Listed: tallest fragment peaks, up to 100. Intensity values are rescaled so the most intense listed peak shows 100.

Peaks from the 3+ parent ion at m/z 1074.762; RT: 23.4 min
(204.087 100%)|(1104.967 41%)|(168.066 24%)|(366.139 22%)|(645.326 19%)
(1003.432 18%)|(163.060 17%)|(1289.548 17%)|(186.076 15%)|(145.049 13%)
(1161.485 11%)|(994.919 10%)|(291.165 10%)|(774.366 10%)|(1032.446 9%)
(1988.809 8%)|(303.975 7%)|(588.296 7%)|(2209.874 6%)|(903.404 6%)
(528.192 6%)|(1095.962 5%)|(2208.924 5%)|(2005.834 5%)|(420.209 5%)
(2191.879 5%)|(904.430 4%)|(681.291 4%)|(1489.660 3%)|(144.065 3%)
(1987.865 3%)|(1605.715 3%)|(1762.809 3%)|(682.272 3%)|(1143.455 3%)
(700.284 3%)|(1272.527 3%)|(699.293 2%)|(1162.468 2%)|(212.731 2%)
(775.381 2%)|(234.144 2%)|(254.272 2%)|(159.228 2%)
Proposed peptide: EN[+1216.4229]GTDTVQEEEEGPAEGSK
Estimated confidence: highly likely, 90%
Modified residues: an N-glycan of composition HexNAc2Hex5 on N2 | Chemical formula: C125H200N24O74 | Calculated monoisotopic mass: 3221.2625 Da | Organism: Bos taurus | Precursor neutral mass: 3221.264 Da | Order not shown by the fragments: E1-D5, T6-V7, E12-G13, P14-A15, S18-K19
Peak identities:
y2: 234.14
y3: 291.17
y4: 420.21
y6: 588.30
y8: 774.37
y9: 903.40
y10: 1032.45
y11: 1161.49
y12: 1289.55
y14: 1489.66
y12-NH3: 1272.53
b7-H2O: 699.29
b7-NH3: 700.28
HexNAc fragment oxonium: 144.07
HexNAc-2H2O oxonium: 168.07
HexNAc-H2O oxonium: 186.08
HexNAc oxonium: 204.09
HexHexNAc oxonium: 366.14
Hex2HexNAc oxonium: 528.19
Y0^2: 1003.43
Y1^2: 1104.97
Y0: 2005.83
Y1: 2208.92

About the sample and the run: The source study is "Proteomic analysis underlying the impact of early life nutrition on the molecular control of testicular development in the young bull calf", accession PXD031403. The biological source of the sample is Bos taurus. Enzyme used for proteolysis: trypsin. The instrument was Q Exactive, and the fragmentation method was HCD.